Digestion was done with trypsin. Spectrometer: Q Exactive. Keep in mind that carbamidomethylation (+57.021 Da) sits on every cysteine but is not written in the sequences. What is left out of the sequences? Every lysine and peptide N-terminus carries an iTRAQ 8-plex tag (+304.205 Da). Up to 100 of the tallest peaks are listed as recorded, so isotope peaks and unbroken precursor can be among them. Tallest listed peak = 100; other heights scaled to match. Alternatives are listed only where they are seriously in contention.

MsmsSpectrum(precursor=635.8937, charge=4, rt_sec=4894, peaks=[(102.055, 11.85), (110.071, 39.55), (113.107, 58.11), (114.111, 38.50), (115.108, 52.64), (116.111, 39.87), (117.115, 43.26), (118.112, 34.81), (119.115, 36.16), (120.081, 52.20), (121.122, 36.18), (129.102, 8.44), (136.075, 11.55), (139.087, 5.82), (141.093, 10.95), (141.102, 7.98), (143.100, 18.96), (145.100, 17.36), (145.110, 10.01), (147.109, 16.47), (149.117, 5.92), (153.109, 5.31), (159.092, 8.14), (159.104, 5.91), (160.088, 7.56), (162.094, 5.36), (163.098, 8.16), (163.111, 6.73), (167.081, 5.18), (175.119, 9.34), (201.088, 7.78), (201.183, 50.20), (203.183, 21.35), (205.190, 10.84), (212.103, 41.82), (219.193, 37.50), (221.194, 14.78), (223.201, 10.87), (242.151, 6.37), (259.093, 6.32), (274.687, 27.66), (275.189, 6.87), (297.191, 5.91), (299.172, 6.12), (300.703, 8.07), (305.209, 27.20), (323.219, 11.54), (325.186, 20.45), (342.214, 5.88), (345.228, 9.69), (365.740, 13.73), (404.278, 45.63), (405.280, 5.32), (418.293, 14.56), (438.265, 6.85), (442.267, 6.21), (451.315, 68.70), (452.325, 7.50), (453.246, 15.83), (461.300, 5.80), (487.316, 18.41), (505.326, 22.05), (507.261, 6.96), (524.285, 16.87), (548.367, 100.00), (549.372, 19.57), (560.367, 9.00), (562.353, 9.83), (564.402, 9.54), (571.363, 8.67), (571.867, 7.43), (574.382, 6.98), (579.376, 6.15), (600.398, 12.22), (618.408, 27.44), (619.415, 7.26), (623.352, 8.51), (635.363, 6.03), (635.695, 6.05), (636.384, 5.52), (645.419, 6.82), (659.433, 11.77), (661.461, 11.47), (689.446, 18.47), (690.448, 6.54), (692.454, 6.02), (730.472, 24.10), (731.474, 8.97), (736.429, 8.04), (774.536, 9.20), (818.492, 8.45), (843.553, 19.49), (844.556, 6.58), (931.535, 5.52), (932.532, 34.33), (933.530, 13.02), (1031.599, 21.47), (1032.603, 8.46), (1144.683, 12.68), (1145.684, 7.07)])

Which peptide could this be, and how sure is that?
VTIAQ[+0.9840]GGVLPNIQAVLLPK - 98%

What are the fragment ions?
reporter ion (113.107); reporter ion (114.111); reporter ion (115.108); reporter ion (116.111); reporter ion (117.115); reporter ion (118.112); reporter ion (119.115); reporter ion (121.122); y2^2 (274.687); y2^2 iso1 (275.189); int. QAV (299.172); whole tag (305.209); int. LPN (325.186); b1 (404.278); b1 iso1 (405.280); y1 (451.315); int. PNIQ (453.246); b2-H2O (487.316); b2 (505.326); y2 (548.367); y2 iso1 (549.372); b3-H2O (600.398); b3 (618.408); b3 iso1 (619.415); int. PNIQAV (623.352); b4 (689.446); b4 iso1 (690.448); y4 (774.536); b5 (818.492); b7 (932.532); b7 iso1 (933.530); b8 (1031.599); b8 iso1 (1032.603); b9 (1144.683); b9 iso1 (1145.684)

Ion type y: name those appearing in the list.
y1, y2 and y4.

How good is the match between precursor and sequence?
-4.2 ppm, based on a calculated m/z of 635.8963.

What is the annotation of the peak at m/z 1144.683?
The m/z 1144.683 peak is b9, meaning the first 9 residues (VTIAQGGVL), charge 1+.

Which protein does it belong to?
Histone H2A type 1-A (H2AC1, Q96QV6), residues 101 to 119; the same sequence is also encoded elsewhere (other genes: 12).